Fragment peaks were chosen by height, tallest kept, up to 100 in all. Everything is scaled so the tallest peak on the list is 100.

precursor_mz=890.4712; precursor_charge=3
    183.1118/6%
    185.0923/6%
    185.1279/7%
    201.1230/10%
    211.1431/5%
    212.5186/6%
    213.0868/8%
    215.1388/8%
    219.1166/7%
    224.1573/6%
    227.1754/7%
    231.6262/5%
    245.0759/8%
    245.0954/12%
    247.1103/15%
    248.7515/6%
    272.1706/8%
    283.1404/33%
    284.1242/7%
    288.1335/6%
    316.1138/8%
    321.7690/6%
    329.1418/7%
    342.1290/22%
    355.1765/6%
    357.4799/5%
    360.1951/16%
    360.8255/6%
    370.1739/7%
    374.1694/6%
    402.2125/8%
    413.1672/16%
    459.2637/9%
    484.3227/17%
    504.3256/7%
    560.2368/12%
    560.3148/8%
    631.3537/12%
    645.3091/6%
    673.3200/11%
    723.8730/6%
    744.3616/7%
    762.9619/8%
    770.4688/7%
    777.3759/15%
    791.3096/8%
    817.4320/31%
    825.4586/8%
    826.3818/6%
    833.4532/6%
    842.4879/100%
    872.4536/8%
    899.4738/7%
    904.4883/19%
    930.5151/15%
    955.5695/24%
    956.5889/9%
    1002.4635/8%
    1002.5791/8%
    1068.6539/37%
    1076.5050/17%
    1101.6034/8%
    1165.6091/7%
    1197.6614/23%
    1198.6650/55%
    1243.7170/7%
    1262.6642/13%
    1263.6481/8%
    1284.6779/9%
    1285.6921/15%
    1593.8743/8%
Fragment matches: {"y7": 842.4879, "y8": 955.5695, "y9": 1068.6539, "b2": 247.1103, "b3": 360.1951, "b4": 459.2637, "b10": 1076.5050, "y7-NH3": 825.4586, "b2-CH4SO": 183.1118, "a2": 219.1166, "int DEA": 316.1138, "int EPD": 342.1290, "int PAW": 355.1765, "int PDEA": 413.1672}
Ranked matches:
1. M(ox)VLVGGSTWEPDEAILIPAWLSLR: high, 90%
Formula: C123H193N29O35S
Calculated monoisotopic mass: 2668.3935 Da
Cleavages seen: 7 of 23
From protein: 3-deoxy-D-manno-octulosonic acid transferase (kdtA, Q8KET9)
Species: Chlorobaculum tepidum
Precursor neutral mass: 2668.392 Da

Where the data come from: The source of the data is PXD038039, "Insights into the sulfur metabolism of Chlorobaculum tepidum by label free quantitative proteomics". The sample was prepared from Chlorobaculum tepidum TLS. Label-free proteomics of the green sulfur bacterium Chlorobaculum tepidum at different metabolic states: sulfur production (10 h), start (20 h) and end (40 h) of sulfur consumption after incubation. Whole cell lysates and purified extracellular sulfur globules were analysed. Sample details: material: whole cell lysate; time: 40 hours post incubation. Proteolysis was carried out with trypsin. Fragmentation method: HCD.